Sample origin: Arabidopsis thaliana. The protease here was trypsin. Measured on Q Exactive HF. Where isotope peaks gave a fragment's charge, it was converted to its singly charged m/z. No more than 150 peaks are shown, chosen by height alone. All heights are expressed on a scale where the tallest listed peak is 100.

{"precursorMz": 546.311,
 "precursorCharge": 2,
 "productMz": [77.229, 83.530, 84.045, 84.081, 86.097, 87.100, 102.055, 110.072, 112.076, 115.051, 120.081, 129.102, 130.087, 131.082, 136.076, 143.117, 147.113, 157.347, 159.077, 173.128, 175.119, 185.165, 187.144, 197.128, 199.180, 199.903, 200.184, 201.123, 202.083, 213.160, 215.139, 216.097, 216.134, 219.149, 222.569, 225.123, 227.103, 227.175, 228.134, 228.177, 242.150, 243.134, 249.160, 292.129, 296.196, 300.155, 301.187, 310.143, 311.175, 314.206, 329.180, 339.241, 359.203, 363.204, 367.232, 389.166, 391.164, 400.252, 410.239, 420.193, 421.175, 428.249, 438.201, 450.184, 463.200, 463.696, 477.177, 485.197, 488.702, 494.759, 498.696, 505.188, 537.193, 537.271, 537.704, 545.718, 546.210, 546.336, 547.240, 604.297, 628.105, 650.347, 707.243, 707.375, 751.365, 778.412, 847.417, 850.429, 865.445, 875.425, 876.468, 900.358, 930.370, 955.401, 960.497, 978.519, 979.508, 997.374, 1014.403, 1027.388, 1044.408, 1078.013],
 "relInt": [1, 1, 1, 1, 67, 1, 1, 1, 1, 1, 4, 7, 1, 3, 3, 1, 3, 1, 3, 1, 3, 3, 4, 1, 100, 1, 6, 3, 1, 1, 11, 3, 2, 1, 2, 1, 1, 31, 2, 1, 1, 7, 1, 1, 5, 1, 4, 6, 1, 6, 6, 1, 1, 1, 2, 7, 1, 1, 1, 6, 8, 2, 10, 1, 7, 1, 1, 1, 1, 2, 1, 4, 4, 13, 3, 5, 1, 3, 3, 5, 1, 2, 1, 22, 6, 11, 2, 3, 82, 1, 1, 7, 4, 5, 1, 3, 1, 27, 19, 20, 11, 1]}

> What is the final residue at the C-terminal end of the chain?
Lysine, K.

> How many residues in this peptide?
10 residues in total.

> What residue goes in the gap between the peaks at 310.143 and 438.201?
gap=128.058; residue=glutamine (Q); residue mass=128.059

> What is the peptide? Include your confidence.
LISAGIVQM[Dioxidation]K
Certainty: 90%

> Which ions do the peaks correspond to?
Q-NH3 immonium: 84.045
K-NH3 immonium: 84.081
L/I immonium: 86.097
L/I immonium isotope: 87.100
y1-H2O+: 129.102
y1-NH3+: 130.087
internal-SA-CO: 131.082
y1+: 147.113
internal-SA: 159.077
internal-IS-CO: 173.128
internal-IV-CO: 185.165
a2+: 199.180
a2+ isotope: 200.184
internal-IS: 201.123
internal-IV: 213.160
internal-SAG: 216.097
b2+: 227.175
internal-VQ: 228.134
b2+ isotope: 228.177
internal-AGI: 242.150
b3-H2O+: 296.196
y2+: 310.143
b3+: 314.206
internal-ISAG: 329.180
b4-H2O+: 367.232
internal-VQM[Dioxidation]: 391.164
y3-H2O+: 420.193
y3-NH3+: 421.175
y3+: 438.201
y4+: 537.271
y5+: 650.347
y6+: 707.375
y7+: 778.412
y8+: 865.445
y9+: 978.519

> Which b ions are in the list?
b2 and b3.

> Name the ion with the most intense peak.
m/z 199.180 is a2+: the first 2 residues (LI), charge 1+, minus CO.

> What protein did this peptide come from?
Hsp70-Hsp90 organizing protein 1 (HOP1, Q9LNB6), residues 563 to 572; number of other genes with the same peptide: 1.

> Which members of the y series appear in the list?
y1, y2, y3, y4, y5, y6, y7, y8 and y9.